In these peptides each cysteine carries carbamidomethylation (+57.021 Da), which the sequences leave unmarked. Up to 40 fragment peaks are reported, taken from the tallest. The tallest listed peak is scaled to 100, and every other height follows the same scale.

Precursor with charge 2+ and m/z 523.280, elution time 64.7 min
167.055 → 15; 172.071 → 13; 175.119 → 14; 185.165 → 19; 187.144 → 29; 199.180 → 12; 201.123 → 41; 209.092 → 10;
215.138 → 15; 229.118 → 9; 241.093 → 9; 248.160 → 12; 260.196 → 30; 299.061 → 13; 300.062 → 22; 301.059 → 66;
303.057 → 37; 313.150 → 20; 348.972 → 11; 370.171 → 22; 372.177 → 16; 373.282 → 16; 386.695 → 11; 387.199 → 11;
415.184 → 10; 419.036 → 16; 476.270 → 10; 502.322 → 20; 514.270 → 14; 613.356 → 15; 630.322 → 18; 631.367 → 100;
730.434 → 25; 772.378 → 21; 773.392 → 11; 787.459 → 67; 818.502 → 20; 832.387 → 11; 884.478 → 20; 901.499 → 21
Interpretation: GSNGVEEIIK (confidence 99%)
Modified residues: none | Monoisotopic mass: 1044.5451 Da | From protein: Malate dehydrogenase 1 (mdh1, O67655) | Protein positions: 290-299 | Taxon: Aquifex aeolicus | Measured neutral mass: 1044.545 Da | Stretches of unproven order: G1-S2, I9-K10
Annotated peaks:
  241.093 b(3)-18
  260.196 y(2)
  372.177 internal EEI
  373.282 y(3)
  415.184 internal GVEE
  502.322 y(4)
  514.270 p-18(2+)
  613.356 y(5)-18
  631.367 y(5)
  730.434 y(6)
  787.459 y(7)
  884.478 y(8)-17
  901.499 y(8)

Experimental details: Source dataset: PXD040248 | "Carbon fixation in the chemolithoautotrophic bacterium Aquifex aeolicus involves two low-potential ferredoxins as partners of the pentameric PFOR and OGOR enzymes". This sample is of Aquifex aeolicus origin. Recorded for this sample: strain: VF5; material: cells; medium: SME mineral medium with thiosulfate under H2/CO2; time: late exponential phase; extract: total protein extract (5% SDS), S-Trap digestion. Proteins were proteolysed with trypsin. Precursors were fragmented using HCD; instrument: Q Exactive.